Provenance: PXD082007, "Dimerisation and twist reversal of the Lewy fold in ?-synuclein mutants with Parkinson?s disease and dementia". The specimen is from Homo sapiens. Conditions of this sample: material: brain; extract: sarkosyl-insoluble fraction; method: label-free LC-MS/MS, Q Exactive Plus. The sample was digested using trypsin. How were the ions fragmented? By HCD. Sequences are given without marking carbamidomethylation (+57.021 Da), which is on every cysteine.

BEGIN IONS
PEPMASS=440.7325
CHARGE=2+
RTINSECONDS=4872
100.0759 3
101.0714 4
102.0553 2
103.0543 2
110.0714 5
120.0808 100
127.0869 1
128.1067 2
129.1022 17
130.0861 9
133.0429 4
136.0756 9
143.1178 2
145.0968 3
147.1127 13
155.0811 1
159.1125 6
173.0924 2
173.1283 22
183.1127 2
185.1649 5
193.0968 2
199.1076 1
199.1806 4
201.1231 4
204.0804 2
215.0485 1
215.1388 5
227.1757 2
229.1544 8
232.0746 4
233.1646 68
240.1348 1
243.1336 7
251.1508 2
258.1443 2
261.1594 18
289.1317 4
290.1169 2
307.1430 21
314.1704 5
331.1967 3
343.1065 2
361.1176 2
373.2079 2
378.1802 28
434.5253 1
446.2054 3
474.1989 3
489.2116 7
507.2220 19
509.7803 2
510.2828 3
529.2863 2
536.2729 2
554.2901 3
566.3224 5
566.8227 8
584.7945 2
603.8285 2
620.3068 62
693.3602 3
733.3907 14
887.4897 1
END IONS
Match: FLLEACK
Match probability: 0.75
Next best: FLIEACK (confidence 0.25)
The I/L forms fit the peaks equally well.
Observed mass: 879.450 Da
Peak identities, assuming the first:
102.0553,immonium E
120.0808,immonium F
129.1022,y_1-H2O
130.0861,y_1-NH3
133.0429,immonium C(cam)
147.1127,y_1
199.1806,int LL-CO
204.0804,int AC-CO
215.1388,int LE-CO
227.1757,int LL
232.0746,int AC
233.1646,a_2
243.1336,int LE
261.1594,b_2
289.1317,y_2-H2O
290.1169,y_2-NH3
307.1430,y_2
314.1704,int LEA
343.1065,int EAC-H2O
361.1176,int EAC
378.1802,y_3
474.1989,int LEAC
489.2116,y_4-H2O
507.2220,y_4
620.3068,y_5
733.3907,y_6